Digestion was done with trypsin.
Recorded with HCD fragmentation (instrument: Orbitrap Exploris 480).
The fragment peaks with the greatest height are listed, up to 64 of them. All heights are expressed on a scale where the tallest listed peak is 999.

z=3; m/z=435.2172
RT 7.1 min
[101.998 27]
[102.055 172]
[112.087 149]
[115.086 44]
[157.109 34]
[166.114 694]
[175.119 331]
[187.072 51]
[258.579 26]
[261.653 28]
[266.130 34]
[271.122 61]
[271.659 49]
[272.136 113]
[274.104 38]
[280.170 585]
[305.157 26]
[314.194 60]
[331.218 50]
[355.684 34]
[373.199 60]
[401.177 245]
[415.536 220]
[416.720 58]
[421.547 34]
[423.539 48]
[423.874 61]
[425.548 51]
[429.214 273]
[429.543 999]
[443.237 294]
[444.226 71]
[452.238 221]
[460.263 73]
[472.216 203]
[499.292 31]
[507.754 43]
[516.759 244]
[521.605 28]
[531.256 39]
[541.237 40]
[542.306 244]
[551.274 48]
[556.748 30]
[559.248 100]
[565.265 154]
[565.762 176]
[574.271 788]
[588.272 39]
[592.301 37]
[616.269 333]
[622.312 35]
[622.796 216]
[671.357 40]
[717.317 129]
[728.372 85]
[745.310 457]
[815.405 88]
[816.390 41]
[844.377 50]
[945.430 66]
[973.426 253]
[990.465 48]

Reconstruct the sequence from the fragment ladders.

The precursor appears at m/z 435.2172 with charge 3+; its neutral mass is 1302.630 Da.

y series, reading in from the C-terminus, initial value water plus a proton (19.018):
y1 175.119: +156.101 = R
y2 331.218: +156.099 = R
y3 460.263: +129.045 = E
Remainder from the last y ion to MH+: 843.37 = a gap, left open

Series: b; read from: N-terminus; start: a proton (1.007):
b2 272.136: +271.129 = a mass that would fit D + R
b3 401.177: +129.041 = E
b4 472.216: +71.039 = A
b5 559.248: +87.032 = S
b6 616.269: +57.021 = G
b7 745.310: +129.041 = E
b8 844.377: +99.067 = V
b9 973.426: +129.049 = E
From the end of the b ladder to the whole peptide (MH+, less water): 312.20 = possibly R + R

Combined: <gap 271.129>EASGEVERR. These steps give only the mass of each gap.

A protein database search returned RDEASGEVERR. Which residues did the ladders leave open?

RD weighs 271.128, for the gap of 271.129.
Calculated mass 1302.628 Da; observed 1302.630 Da.

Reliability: 99%
Peak labels: 429.543 (parent-NH3 3+) | 574.271 (y10 2+) | 166.114 (y2 2+) | 280.170 (y4 2+) | 745.310 (b7) | 616.269 (b6) | 175.119 (y1) | 443.237 (y3-NH3) | 429.214 (parent-H2O 3+) | 973.426 (b9) | 401.177 (b3) | 542.306 (y4-NH3) | 516.759 (y9 2+) | 452.238 (y8 2+) | 472.216 (b4) | 565.762 (y10-NH3 2+) | 102.055 (immonium E) | 565.265 (b10 2+) | 112.087 (immonium R-NH3) | 717.317 (a7) | 272.136 (b2) | 559.248 (b5) | 815.405 (y7-NH3) | 728.372 (y6-NH3) | 460.263 (y3) | 945.430 (a9) | 271.122 (b5-H2O 2+) | 314.194 (y2-NH3) | 373.199 (y6 2+) | 416.720 (y7 2+) | 187.072 (int GE) | 844.377 (b8) | 331.218 (y2) | 271.659 (y4-NH3 2+) | 507.754 (y9-H2O 2+) | 816.390 (a8) | 541.237 (b5-H2O) | 588.272 (a6) | 531.256 (a5) | 274.104 (int SGE) | 157.109 (y1-H2O) | 556.748 (b10-NH3 2+)